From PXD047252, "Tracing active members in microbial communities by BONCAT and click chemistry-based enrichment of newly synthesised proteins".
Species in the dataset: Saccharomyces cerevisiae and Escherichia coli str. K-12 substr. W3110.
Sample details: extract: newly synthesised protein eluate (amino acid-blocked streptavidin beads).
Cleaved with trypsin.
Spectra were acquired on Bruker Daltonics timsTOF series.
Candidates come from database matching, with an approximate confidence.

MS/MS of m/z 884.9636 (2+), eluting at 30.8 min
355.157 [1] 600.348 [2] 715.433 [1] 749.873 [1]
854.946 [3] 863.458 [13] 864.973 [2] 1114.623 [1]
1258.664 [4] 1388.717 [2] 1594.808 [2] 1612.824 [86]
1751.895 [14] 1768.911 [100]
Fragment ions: 600.348 is y6 | 749.873 is y15-17^2+ | 1114.623 is y11 | 1258.664 is y13 | 1594.808 is b16 | 1612.824 is y16 | 1768.911 is precursor
Proposed peptides:
- (+43.01)-IPQESGGTKDITGGLPR, 40%